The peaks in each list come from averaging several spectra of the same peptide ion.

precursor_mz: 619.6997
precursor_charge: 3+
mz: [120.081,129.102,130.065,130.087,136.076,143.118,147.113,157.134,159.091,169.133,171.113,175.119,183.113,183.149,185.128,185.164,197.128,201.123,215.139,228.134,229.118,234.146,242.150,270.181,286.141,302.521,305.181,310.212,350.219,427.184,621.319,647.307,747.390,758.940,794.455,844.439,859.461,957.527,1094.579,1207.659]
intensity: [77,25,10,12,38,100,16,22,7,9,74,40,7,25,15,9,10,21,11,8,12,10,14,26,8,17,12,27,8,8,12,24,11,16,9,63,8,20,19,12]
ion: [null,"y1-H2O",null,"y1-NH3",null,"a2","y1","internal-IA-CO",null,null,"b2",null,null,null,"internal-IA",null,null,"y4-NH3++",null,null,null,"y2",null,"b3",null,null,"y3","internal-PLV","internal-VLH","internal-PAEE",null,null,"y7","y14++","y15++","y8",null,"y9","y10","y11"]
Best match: AVVAPLVLHLPAEEIASK 99%
Formula: C86H145N21O24
Calculated monoisotopic mass: 1856.0771 Da
Order not fixed by the main ion series: A1-V2, P5-V7, A12-I15

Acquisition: Source species: Escherichia coli. The method of fragmentation was HCD.